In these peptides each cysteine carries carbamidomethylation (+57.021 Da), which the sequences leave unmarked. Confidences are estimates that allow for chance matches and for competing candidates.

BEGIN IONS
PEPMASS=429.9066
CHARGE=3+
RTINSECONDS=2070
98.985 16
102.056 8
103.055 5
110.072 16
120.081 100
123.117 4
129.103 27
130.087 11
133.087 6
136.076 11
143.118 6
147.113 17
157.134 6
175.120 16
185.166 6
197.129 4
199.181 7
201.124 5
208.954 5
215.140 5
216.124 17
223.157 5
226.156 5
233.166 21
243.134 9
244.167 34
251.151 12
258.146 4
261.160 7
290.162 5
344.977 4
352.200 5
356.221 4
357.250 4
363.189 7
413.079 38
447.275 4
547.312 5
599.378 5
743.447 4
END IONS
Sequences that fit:
  HLTIFEALSEK, 0.99
Formula: C59H94N14O18; Share of listed intensity explained: 46%; Bond coverage: 5 of 10; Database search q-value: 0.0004; Organism: Cavia porcellus; Observed mass: 1286.698 Da; Residues the ladder does not order: H1-L2, I4-E6, A7-L8, S9-E10
Fragment matches:
E immonium 102.056
H immonium 110.072
F immonium 120.081
y1-H2O+ 129.103
y1-NH3+ 130.087
y1+ 147.113
a2+ 223.157
b2+ 251.151
y2-H2O+ 258.146
b3+ 352.200
y3+ 363.189
b4-H2O+ 447.275
y5+ 547.312

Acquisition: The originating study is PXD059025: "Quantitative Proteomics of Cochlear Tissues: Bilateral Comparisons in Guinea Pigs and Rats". Organisms in this study: Rattus norvegicus and Cavia porcellus. Recorded for this sample: run type: fraction series; material: cochlea (whole tissue); health: healthy; extract: SDS-PAGE in-gel trypsin digest; fraction: gel slice 3. Digestion enzyme: trypsin. Which instrument and fragmentation? Q Exactive and HCD.